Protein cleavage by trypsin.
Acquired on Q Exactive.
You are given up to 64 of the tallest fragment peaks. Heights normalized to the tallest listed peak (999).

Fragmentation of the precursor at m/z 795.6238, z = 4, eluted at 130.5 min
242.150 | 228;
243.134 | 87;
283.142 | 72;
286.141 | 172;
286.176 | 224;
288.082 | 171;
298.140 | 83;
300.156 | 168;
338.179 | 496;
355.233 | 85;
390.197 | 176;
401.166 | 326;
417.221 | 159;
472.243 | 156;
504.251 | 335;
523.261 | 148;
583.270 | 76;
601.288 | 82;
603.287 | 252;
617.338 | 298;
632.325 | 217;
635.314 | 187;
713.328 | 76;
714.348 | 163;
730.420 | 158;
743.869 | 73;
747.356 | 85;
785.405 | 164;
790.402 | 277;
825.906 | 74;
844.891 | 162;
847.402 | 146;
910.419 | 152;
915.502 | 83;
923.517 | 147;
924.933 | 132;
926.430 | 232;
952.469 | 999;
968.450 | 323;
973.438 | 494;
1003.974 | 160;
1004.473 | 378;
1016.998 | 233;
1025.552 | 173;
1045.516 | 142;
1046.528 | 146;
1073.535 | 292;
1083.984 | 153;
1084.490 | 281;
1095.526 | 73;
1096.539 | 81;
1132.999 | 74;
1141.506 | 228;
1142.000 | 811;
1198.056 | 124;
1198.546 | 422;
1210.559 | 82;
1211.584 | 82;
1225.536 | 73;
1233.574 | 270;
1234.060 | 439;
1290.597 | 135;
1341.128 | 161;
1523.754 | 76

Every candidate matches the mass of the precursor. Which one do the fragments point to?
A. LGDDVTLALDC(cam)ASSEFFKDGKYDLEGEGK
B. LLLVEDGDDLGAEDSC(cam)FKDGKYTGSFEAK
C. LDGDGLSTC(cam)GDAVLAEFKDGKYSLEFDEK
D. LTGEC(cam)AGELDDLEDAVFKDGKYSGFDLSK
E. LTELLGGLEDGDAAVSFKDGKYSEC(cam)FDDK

A

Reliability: almost certain, 99%
Matched peaks: 390.20 y4, 632.33 y6, 747.36 y7, 910.42 y8, 1095.53 y10, 1210.56 y11, 924.93 y16++, 968.45 y17++, 1003.97 y18++, 1083.98 y19++, 1141.51 y20++, 1198.06 y21++, 1233.57 y22++, 286.14 b3, 401.17 b4, 601.29 b6, 785.41 b8, 1133.00 y20-NH3++, 583.27 b6-H2O, 286.18 TLA internal, 288.08 GDD internal, 300.16 ALD internal, 1004.47 y18++ isotope, 1084.49 y19++ isotope, 1096.54 y10 isotope